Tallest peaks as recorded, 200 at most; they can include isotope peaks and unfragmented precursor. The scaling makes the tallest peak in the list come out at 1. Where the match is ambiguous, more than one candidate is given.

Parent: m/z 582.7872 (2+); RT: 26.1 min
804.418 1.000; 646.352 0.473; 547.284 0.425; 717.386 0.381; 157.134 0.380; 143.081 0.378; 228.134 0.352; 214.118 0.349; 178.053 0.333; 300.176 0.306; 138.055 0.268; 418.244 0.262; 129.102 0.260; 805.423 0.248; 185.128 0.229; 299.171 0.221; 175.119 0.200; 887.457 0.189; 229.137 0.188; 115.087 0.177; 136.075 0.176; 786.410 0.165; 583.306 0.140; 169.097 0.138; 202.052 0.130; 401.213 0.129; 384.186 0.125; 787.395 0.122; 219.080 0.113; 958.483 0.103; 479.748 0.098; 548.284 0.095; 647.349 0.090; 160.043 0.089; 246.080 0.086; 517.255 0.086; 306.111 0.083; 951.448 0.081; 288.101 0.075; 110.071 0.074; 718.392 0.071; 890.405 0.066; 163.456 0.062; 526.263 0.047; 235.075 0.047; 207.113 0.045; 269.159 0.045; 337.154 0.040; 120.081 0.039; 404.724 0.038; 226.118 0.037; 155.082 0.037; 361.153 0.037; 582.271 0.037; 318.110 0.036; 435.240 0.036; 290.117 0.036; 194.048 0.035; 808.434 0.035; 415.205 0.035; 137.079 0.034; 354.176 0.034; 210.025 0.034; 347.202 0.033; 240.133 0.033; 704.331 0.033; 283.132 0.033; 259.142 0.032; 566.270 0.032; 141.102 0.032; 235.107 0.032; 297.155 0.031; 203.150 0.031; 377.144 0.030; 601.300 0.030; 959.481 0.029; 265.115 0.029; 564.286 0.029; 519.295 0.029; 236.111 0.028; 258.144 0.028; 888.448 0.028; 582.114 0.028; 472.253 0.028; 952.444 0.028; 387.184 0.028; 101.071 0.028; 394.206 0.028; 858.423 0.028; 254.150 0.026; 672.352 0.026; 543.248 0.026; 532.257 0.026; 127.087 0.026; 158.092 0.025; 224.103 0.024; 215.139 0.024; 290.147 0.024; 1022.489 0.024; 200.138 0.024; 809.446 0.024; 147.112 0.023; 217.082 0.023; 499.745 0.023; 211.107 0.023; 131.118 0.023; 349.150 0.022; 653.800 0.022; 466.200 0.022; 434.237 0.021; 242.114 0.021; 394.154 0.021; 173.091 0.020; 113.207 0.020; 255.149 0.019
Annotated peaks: 175.119 (y1) | 347.202 (y3) | 418.244 (y4) | 547.284 (y5) | 646.352 (y6) | 717.386 (y7) | 804.418 (y8) | 951.448 (y9) | 1022.489 (y10) | 143.081 (b2) | 214.118 (b3) | 361.153 (b4) | 158.092 (y1-NH3) | 259.142 (y2-NH3) | 401.213 (y4-NH3) | 786.410 (y8-H2O) | 787.395 (y8-NH3) | 887.457 (y9-CH4SO) | 297.155 (b4-CH4SO) | 384.186 (b5-CH4SO) | 115.087 (a2) | 155.082 (internal-AT-H2O) | 173.091 (internal-AT) | 219.080 (internal-AM[Oxidation]) | 235.075 (internal-M[Oxidation]S) | 240.133 (internal-SAV-H2O) | 258.144 (internal-SAV) | 288.101 (internal-AM[Oxidation]S-H2O) | 290.117 (internal-AAM[Oxidation]) | 306.111 (internal-AM[Oxidation]S) | 387.184 (internal-SAVE) | 548.284 (y5 isotope) | 718.392 (y7 isotope) | 805.423 (y8 isotope) | 952.444 (y9 isotope)
Candidate: AAAM[Oxidation]SAVEAATR
Match confidence: 99%
Not ruled out: -
Modifications: oxidation on M4; Elemental formula: C46H81N15O18S; Mass error: -0.5 ppm; Cleavages seen: 9 of 11; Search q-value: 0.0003; Protein: Pyrroline-5-carboxylate reductase (PYCR3, A0A8D0PAM0); Taxon: Sus scrofa; Precursor neutral mass: 1163.560 Da; Residues the ladder does not order: A10-T11

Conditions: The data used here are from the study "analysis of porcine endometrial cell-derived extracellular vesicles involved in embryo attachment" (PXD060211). Sampled organism(s): Sus scrofa domesticus. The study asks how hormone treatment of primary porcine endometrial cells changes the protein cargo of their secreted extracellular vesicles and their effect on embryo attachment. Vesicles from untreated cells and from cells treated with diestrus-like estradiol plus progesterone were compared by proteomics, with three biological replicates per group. Sample conditions: strain: primary endometrial cells; material: extracellular vesicles from cell culture medium; medium: DMEM without fetal bovine serum. The proteins had been digested by trypsin. Instrument of acquisition: Q Exactive.